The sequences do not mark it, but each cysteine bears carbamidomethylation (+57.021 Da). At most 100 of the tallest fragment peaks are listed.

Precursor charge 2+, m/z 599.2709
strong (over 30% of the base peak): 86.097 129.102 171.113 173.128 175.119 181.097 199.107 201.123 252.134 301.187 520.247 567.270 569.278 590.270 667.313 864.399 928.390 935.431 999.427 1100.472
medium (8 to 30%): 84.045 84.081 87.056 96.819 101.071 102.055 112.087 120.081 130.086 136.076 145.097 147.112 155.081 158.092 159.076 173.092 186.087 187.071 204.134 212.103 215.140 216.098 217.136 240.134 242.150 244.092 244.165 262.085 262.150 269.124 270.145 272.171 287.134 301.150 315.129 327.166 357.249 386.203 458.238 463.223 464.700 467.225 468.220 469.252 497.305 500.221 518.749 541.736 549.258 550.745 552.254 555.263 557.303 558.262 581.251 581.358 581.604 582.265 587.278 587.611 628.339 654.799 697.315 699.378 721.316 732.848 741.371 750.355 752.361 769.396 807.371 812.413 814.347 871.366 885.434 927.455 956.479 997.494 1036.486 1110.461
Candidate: PTAGGM[Oxidation]FGSNSR (99%)
Formula: C48H76N16O18S
Calculated monoisotopic mass: 1196.5244 Da
Matched intensity: 49%
Cleavages seen: 10 of 11
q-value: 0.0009
Peptide ends: one end was not made by the enzyme
Annotated peaks: immonium N at 87.056; immonium R-NH3 at 112.087; immonium F at 120.081; y1-NH3 at 158.092; a2 at 171.113; y1 at 175.119; b2-H2O at 181.097; internal-AGG at 186.087; b2 at 199.107; a3 at 242.150; b3-H2O at 252.134; internal-GGM[Oxidation] at 262.085; y2 at 262.150; b3 at 270.145; internal-TAGG at 287.134; b4 at 327.166; y4 at 463.223; y9 2+ at 464.700; b6-CH4SO at 467.225; y10-CH4SO 2+ at 468.220; y10 2+ at 500.221; y5 at 520.247; y11-H2O 2+ at 541.736; y11 2+ at 550.745; precursor-CH4SO 2+ at 567.270; precursor-H2O 2+ at 590.270; y6 at 667.313; y7-CH4SO at 750.355; y8-CH4SO at 807.371; y7 at 814.347; y9-CH4SO at 864.399; y8 at 871.366; y9 at 928.390; y10-CH4SO at 935.431; y10 at 999.427; y11 at 1100.472

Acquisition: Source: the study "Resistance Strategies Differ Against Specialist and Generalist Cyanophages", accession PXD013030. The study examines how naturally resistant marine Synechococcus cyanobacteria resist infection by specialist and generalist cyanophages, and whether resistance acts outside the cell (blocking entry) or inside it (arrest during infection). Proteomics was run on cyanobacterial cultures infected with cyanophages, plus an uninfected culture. Recorded for this sample: organism: Synechococcus; treatment: cyanophage infection. Peptides were generated by digestion with trypsin. Run on Q Exactive, fragmented with HCD.